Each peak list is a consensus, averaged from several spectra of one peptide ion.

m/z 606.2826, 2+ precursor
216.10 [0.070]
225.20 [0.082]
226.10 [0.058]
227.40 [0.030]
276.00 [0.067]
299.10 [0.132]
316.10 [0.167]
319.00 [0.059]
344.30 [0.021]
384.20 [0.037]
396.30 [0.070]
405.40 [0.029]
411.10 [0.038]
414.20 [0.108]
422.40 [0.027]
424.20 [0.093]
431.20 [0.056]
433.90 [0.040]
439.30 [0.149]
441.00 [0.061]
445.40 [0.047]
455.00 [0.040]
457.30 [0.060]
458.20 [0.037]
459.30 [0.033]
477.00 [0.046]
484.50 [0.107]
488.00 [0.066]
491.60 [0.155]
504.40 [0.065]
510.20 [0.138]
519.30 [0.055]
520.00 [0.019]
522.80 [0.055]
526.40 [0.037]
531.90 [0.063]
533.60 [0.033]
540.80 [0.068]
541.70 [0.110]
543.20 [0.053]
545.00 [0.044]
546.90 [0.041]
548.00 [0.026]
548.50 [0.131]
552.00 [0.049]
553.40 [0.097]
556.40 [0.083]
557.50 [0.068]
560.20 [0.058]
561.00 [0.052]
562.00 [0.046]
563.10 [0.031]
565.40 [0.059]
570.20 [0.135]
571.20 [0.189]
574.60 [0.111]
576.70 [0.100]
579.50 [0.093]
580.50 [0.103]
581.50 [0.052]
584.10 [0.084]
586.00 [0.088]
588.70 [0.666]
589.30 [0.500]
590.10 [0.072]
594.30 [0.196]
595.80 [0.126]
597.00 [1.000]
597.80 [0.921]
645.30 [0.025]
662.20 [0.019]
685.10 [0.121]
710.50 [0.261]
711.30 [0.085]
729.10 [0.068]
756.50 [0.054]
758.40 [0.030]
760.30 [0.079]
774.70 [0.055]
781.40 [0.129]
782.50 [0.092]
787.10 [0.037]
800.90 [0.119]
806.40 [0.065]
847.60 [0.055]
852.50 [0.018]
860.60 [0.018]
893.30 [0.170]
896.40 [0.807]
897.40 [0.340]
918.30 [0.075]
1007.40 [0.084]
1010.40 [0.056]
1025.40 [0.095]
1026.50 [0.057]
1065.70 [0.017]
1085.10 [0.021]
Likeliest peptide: WEDALSAYEK - 0.99
Mods: none; Matched intensity: 29%; Bonds covered: 5 of 9; Source protein: Serine/threonine-protein kinase tor2 (tor2, Q9Y7K2); Residues: 1306-1315
Matched peaks: y5++ or b2-NH3 299.10, b2 316.10, b3 431.20, y3 439.30, y4 510.20, precursor-H2O++ 597.00, y7 781.40, y8 896.40, y8 iso1 897.40, b8-H2O 918.30, y9-H2O 1007.40, y9 1025.40, y9 iso1 1026.50

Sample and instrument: This sample is of Schizosaccharomyces pombe origin. The technique used to fragment the peptides was CID. Fragment tolerance: 0.5 m/z.